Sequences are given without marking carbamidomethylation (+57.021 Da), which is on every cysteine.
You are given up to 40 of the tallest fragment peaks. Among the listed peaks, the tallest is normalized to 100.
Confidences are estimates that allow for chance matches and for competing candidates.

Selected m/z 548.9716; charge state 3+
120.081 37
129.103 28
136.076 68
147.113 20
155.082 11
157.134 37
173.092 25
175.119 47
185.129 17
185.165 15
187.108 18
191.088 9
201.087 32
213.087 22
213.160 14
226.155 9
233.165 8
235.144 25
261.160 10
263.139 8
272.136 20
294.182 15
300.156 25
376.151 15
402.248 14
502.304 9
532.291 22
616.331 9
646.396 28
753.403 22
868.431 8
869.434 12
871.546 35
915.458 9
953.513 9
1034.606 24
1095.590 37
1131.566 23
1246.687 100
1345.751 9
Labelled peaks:
ion	m/z
Imm-F	120.081
y1-H2O	129.103
Imm-Y	136.076
y1	147.113
internal-PG	155.082
a2	157.134
b2	185.129
internal-PD	213.087
internal-PK	226.155
y2	294.182
b3	300.156
internal-PDY	376.151
y6	646.396
y8	871.546
y9	1034.606
y11	1246.687
y12	1345.751
Top hit: IADVPDYPKPGVVFK - 99%
Modifications: none | Chemical formula: C79H121N17O21 | Calculated mass: 1643.8923 Da | Precursor mass error: +0.4 ppm | Explained intensity: 55% | Organism: Streptomyces rimosus | Residues whose order the peaks leave open: I1-A2, P5-D6, P8-K9, P10-V13

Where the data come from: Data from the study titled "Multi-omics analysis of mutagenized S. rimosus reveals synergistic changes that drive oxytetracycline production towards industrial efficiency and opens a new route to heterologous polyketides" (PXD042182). Sample source (organism): Streptomyces rimosus subsp. rimosus. Conditions of this sample: material: cells. Proteolysis: trypsin. Acquisition was done on Q Exactive HF. Peaks come from MaxQuant's processed lists, in which most multiply charged fragments are given as 1+.